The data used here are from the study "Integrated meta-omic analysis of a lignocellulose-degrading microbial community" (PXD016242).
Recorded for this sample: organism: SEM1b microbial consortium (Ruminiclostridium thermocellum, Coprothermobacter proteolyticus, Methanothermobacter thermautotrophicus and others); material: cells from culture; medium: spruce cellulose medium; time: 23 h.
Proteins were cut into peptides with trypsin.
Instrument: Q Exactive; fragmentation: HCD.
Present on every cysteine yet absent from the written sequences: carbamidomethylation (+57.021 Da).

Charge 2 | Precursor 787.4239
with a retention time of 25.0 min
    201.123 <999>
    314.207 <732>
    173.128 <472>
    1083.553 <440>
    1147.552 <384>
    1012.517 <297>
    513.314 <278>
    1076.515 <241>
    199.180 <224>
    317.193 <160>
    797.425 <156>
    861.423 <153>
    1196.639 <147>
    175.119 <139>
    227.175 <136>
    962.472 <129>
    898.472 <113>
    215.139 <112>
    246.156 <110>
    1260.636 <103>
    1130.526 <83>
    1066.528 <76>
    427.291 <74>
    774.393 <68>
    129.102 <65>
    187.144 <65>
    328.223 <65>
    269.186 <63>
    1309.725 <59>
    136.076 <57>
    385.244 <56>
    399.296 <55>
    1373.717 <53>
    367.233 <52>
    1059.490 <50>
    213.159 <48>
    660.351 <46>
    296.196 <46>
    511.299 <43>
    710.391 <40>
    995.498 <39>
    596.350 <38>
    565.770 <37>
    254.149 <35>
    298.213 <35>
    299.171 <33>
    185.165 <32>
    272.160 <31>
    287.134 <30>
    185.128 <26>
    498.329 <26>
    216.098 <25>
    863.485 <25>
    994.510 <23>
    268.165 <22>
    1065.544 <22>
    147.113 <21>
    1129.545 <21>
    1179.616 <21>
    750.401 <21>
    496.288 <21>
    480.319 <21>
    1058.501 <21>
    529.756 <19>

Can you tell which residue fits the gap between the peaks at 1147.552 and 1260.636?
It works out to 113.084, which fits leucine or isoleucine (L/I) (residue mass 113.084).

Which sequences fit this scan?
  TVLIANTSNM[+15.9949]PVAAR 99%

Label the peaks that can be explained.
- 175.119: y1
- 246.156: y2
- 317.193: y3
- 513.314: y5
- 660.351: y6
- 774.393: y7
- 861.423: y8
- 962.472: y9
- 1076.515: y10
- 1147.552: y11
- 1260.636: y12
- 1373.717: y13
- 201.123: b2
- 314.207: b3
- 427.291: b4
- 498.329: b5
- 496.288: y5-NH3
- 596.350: y6-CH4SO
- 710.391: y7-CH4SO
- 797.425: y8-CH4SO
- 898.472: y9-CH4SO
- 1012.517: y10-CH4SO
- 1058.501: y10-H2O
- 1059.490: y10-NH3
- 529.756: y10-H2O^2+
- 1083.553: y11-CH4SO
- 1129.545: y11-H2O
- 1130.526: y11-NH3
- 565.770: y11-NH3^2+
- 1196.639: y12-CH4SO
- 1309.725: y13-CH4SO
- 296.196: b3-H2O
- 480.319: b5-H2O
- 173.128: a2
- 399.296: a4
- 185.128: internal IA
- 185.165: internal VL-CO
- 199.180: internal LI-CO
- 213.159: internal VL
- 216.098: internal NT
- 227.175: internal LI
- 268.165: internal PVA
- 287.134: internal ANT
- 298.213: internal LIA
- 299.171: internal IAN

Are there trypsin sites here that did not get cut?
Count: 0.